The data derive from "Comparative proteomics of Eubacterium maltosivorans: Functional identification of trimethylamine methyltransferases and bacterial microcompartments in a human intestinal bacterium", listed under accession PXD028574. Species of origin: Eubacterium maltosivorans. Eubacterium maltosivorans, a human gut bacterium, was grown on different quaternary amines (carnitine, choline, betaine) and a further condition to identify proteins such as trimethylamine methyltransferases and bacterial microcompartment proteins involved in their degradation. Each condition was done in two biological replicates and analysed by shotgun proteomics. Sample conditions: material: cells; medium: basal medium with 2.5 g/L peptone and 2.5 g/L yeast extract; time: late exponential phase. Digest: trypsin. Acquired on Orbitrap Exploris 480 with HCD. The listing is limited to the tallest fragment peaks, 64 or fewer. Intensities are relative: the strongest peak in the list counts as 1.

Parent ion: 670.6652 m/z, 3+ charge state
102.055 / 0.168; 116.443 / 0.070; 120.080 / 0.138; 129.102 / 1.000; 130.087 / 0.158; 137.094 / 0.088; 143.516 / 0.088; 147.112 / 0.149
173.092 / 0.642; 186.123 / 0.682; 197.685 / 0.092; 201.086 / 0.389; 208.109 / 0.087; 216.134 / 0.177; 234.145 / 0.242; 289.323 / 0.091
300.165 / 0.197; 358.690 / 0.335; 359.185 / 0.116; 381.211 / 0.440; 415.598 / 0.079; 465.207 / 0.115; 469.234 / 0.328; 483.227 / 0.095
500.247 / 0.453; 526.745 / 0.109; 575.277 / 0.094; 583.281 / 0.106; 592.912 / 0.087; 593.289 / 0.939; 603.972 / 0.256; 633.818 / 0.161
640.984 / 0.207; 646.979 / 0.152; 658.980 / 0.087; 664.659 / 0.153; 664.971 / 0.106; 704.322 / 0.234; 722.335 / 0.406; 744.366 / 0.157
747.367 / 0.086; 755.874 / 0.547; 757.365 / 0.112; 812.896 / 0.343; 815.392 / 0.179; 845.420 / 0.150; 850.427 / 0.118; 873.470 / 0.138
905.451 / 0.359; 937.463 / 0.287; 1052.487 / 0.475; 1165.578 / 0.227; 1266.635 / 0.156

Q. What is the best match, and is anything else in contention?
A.
- AEGKNPFTLDSKEPDFSK, 99%

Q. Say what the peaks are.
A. 102.055 is immonium E; 120.080 is immonium F; 129.102 is y1-H2O; 130.087 is y1-NH3; 147.112 is y1; 173.092 is a2; 186.123 is GK internal; 201.086 is b2; 216.134 is y2-H2O; 234.145 is y2; 300.165 is GKN internal; 381.211 is y3; 469.234 is y8++; 483.227 is b5-NH3; 500.247 is b5; 526.745 is y9++; 575.277 is y5-H2O; 583.281 is y10++; 593.289 is y5; 603.972 is y16+++; 633.818 is y11++; 664.659 is precursor-H2O+++; 704.322 is y6-H2O; 722.335 is y6; 744.366 is b7; 747.367 is y13-NH3++; 755.874 is y13++; 812.896 is y14++; 815.392 is b15++; 845.420 is b8; 850.427 is y7; 905.451 is y16++; 937.463 is y8; 1052.487 is y9; 1165.578 is y10; 1266.635 is y11